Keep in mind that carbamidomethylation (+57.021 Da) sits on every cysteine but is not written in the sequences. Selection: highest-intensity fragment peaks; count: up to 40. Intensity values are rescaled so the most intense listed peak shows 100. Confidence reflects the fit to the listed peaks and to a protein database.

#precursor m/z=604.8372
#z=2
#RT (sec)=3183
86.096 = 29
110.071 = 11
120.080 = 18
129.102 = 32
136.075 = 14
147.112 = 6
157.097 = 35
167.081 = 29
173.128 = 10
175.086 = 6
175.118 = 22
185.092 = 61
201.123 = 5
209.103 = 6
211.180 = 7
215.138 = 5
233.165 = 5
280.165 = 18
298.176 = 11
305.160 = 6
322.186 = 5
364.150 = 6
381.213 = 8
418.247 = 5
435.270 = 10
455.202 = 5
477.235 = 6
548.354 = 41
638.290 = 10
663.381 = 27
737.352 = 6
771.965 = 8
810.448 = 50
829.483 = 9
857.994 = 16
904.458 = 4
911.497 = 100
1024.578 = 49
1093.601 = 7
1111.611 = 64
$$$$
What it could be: {"PSITFDILFR": "secure"}
Elemental formula: C58H89N13O15 | Theoretical neutral mass: 1207.6601 Da | Bonds covered: 9 of 9 | From protein: Cysteine--tRNA ligase (cysS, A0A2D3LIE1) | Location: 45-54 | Observed mass: 1207.660 Da
Labelled peaks:
m/z 86.096: imm. L/I
m/z 120.080: imm. F
m/z 157.097: a2
m/z 167.081: b2-H2O
m/z 173.128: SI-CO internal
m/z 175.118: y1
m/z 185.092: b2
m/z 201.123: SI internal
m/z 215.138: IT internal
m/z 280.165: b3-H2O
m/z 298.176: b3
m/z 305.160: y2-NH3
m/z 322.186: y2
m/z 364.150: TFD internal
m/z 381.213: b4-H2O
m/z 418.247: y3-NH3
m/z 435.270: y3
m/z 477.235: ITFD internal
m/z 548.354: y4
m/z 663.381: y5
m/z 810.448: y6
m/z 911.497: y7
m/z 1024.578: y8
m/z 1093.601: y9-H2O
m/z 1111.611: y9

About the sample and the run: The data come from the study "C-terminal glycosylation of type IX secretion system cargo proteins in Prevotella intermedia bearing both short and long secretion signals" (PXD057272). Organism of origin: Prevotella intermedia ATCC 25611 = DSM 20706. Sample details: strain: ATCC 25611; medium: brain-heart infusion and tryptic soy broth with hemin, vitamin K and cysteine; time: 24 h growth. Proteolysis was carried out with trypsin. MS/MS acquired on Orbitrap Fusion Lumos.